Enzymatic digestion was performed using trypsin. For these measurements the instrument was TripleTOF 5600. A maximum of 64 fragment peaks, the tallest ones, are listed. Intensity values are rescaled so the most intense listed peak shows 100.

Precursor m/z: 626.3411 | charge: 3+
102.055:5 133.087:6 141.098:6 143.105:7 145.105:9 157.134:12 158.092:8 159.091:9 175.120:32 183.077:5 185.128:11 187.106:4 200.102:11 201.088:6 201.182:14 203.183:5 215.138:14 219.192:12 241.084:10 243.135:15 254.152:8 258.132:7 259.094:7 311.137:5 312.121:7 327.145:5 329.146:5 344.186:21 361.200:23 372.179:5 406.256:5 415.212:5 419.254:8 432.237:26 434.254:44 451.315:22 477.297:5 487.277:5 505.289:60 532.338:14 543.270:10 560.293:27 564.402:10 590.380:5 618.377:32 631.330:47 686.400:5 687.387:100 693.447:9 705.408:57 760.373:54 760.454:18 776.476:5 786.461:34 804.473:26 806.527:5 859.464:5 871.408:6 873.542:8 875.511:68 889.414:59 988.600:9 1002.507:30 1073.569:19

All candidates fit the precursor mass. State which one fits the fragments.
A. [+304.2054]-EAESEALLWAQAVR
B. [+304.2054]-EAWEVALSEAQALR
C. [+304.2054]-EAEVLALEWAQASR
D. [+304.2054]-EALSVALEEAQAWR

Answer: D ([+304.2054]-EALSVALEEAQAWR). Matched ions (b and y): 3 for A, 5 for B, 3 for C and 15 for D.

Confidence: 0.99
Peak identities: 102.055: immonium E, 157.134: internal-AL-CO, 158.092: y1-NH3, 159.091: immonium W, 175.120: y1, 183.077: internal-EA-H2O, 185.128: internal-AL, 187.106: internal-SV, 200.102: internal-AQ, 201.088: internal-EA, 215.138: internal-LE-CO, 241.084: internal-EE-H2O, 243.135: internal-LE, 259.094: internal-EE, 311.137: internal-EAQ-H2O, 329.146: internal-EAQ, 361.200: y2, 372.179: y6-NH3^2, 406.256: a1, 415.212: y3-NH3, 432.237: y3, 434.254: b1, 477.297: a2, 487.277: b2-H2O, 505.289: b2, 543.270: y4-NH3, 560.293: y4, 590.380: a3, 618.377: b3, 631.330: y5, 687.387: b4-H2O, 705.408: b4, 760.373: y6, 776.476: a5, 786.461: b5-H2O, 804.473: b5, 871.408: y7-H2O, 875.511: b6, 889.414: y7, 988.600: b7, 1002.507: y8